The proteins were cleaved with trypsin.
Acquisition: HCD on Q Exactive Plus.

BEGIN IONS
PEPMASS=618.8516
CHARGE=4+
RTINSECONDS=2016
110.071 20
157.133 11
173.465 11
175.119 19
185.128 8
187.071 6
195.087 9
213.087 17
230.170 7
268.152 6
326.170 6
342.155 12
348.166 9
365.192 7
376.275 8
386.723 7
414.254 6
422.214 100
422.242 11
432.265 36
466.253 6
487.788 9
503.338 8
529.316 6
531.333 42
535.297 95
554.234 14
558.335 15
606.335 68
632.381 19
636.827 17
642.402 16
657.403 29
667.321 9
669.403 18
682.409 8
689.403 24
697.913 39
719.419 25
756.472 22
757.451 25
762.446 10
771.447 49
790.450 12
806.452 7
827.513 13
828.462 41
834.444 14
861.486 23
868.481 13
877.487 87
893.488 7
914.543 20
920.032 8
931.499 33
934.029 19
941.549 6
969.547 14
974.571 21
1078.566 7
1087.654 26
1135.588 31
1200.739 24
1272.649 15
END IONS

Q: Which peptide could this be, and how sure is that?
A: [TMT6plex]-TTVTGTALLIHGFPDLALGW[Trp->Kynurenin]R
Probability: 90%

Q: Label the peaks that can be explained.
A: 110.071 [imm(H)]; 157.133 [internal-AL-CO]; 175.119 [y1+]; 185.128 [internal-AL]; 195.087 [internal-HG]; 213.087 [internal-PD]; 230.170 [tag ion]; 268.152 [y4++]; 326.170 [internal-PDL]; 342.155 [internal-HGF]; 348.166 [y2-NH3+]; 365.192 [y2+]; 414.254 [b2-H2O+]; 422.214 [y3+]; 432.265 [b2+]; 466.253 [y8++]; 503.338 [a3+]; 531.333 [b3+]; 535.297 [y4+]; 606.335 [y5+]; 632.381 [b4+]; 636.827 [y11++]; 669.403 [b11++]; 689.403 [b5+]; 697.913 [b12++]; 719.419 [y6+]; 762.446 [b13-H2O++]; 771.447 [b13++]; 790.450 [b6+]; 806.452 [y14++]; 834.444 [y7+]; 861.486 [b7+]; 868.481 [b15-H2O++]; 877.487 [b15++]; 931.499 [y8+]; 934.029 [b16++]; 969.547 [b17++]; 974.571 [b8+]; 1078.566 [y9+]; 1087.654 [b9+]; 1135.588 [y10+]; 1200.739 [b10+]; 1272.649 [y11+]

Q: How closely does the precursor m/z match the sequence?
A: +1.4 ppm, based on a calculated m/z of 618.8508.